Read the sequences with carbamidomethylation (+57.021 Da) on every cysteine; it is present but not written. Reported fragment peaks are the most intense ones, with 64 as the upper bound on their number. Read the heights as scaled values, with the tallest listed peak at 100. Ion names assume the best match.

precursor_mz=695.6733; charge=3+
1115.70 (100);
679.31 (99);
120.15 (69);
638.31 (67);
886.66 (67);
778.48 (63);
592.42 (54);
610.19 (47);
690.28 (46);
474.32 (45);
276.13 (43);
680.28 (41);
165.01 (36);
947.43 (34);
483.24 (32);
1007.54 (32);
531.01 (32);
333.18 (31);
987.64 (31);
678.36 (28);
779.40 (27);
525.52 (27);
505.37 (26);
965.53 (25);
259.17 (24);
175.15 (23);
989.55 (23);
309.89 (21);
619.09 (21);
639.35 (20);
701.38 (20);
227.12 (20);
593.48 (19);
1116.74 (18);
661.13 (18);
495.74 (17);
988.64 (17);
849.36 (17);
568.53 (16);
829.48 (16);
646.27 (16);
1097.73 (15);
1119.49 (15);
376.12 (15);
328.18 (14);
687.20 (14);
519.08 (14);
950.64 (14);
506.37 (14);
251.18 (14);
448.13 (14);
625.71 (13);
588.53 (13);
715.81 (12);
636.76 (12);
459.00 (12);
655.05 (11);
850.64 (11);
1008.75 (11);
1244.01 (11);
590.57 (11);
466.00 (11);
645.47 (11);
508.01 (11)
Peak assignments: y1 (175.15), b2 (251.18), b9++ (483.24), y4 (505.37), b10-H2O++ (531.01), b11++ (568.53), y5 (592.42), y5 M+1 (593.48), b12++ (619.09), b6 (638.31), b6 M+1 (639.35), b13-H2O++ (645.47), y6 (679.31), y6 M+1 (680.28), y7 (778.48), y7 M+1 (779.40), y8 (849.36), y9 (950.64), b9 (965.53), y10-H2O (989.55), y10 (1007.54)
Best match: IHGSNEPETIGTAVSSGCIR
How sure: firm
Calculated mass: 2083.9957 Da | Precursor error: +1.2 ppm | Bonds covered: 11 of 19 | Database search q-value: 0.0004 | Protein's organism: Methylorubrum extorquens | Observed mass: 2083.998 Da | Order taken from the database: I1-H2, G3-E6, P7-T9, G17-I19

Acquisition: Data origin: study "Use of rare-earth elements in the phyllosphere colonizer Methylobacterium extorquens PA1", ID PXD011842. Species sampled: Methylorubrum extorquens PA1. Protease: trypsin. Setup: Orbitrap Fusion, HCD. Fragment tolerance: 0.5 m/z.